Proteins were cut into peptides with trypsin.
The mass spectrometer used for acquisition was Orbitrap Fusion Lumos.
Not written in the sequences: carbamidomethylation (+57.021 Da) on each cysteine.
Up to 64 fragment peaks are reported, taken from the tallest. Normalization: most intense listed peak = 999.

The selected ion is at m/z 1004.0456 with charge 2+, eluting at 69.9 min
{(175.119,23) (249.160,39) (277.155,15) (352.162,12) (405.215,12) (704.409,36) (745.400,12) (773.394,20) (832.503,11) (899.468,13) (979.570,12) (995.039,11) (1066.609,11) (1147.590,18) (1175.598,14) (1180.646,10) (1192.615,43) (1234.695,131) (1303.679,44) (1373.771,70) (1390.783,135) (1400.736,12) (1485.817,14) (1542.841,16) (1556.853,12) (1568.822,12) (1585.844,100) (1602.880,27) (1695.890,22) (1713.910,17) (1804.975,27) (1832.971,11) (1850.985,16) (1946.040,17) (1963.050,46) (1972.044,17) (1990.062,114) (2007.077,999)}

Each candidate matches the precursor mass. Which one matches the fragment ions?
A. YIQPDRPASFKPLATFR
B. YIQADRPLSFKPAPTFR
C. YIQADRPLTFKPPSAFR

Final answer: A, YIQPDRPASFKPLATFR. b and y ions that find a matching peak: 15 for A, 5 for B and 5 for C.

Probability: 99%
Assignments:
prec: 2007.077
y12: 1390.783
y11: 1234.695
y14-NH3: 1585.844
y12-NH3: 1373.771
b11: 1303.679
a2: 249.160
y6: 704.409
y14: 1602.880
a16: 1804.975
y1: 175.119
b6: 773.394
a10: 1147.590
y15-NH3: 1713.910
b2: 277.155
b10: 1175.598
b3: 405.215
b12: 1400.736
y8: 979.570
a6: 745.400
y7: 832.503
b16: 1832.971
prec-H2O++: 995.039
y9: 1066.609